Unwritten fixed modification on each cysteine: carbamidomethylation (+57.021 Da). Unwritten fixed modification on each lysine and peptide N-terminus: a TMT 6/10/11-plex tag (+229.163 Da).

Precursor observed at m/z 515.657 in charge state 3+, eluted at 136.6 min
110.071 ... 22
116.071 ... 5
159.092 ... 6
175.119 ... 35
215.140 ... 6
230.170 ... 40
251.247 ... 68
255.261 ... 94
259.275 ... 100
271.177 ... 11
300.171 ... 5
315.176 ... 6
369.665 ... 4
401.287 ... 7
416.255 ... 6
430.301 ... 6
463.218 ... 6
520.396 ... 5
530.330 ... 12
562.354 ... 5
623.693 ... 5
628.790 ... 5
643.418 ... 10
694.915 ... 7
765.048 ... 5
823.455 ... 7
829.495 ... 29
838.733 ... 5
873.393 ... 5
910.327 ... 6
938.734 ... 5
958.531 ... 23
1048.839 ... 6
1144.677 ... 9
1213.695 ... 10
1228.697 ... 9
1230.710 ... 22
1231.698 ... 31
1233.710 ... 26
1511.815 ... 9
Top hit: KEWIEILR (almost certain)
Chemical formula: C67[13C]8H123N15[15N]2O17; Calculated mass: 1543.9492 Da; Bond coverage: 6 of 7; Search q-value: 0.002; Taxon: Mytilus galloprovincialis; Neutral mass: 1543.949 Da
Explained peaks:
* 230.170 = tag ion
* 175.119 = y1
* 829.495 = y6
* 958.531 = y7
* 530.330 = y4
* 271.177 = y2-NH3
* 643.418 = y5
* 1144.677 = b5
* 401.287 = y3
* 159.092 = Imm-W

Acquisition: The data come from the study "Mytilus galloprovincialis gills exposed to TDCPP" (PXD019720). Material from Mytilus galloprovincialis was analysed. The digesting enzyme was trypsin. Instrument of acquisition: LTQ Orbitrap Elite.